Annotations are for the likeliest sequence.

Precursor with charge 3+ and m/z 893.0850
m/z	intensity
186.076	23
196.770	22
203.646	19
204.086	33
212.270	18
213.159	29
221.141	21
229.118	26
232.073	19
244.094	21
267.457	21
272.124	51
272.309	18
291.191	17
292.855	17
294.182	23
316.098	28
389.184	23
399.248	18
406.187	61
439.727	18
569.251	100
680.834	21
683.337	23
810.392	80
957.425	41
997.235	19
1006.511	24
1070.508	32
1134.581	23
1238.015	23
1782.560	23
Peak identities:
b3: 272.124
internal-QLM[+15.9949]: 389.184
y3: 406.187
y4: 569.251
y6: 810.392
y7: 957.425
y8-64: 1006.511
y8: 1070.508
Putative IDs:
1. GVDLDQLLDMSYEQLM[+15.9949]QLYC[+57.0215]AR, 0.90
Modified residues: oxidation on M16 and carbamidomethylation on C20
Formula: C114H181N29O39S3
Monoisotopic mass: 2676.2234 Da
Mass error: +3.7 ppm
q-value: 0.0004
Observed mass: 2676.233 Da

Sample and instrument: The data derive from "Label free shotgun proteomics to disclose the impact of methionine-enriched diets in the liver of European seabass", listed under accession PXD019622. Species sampled: Dicentrarchus labrax. The proteins underwent trypsin digestion. Instrument: Q Exactive.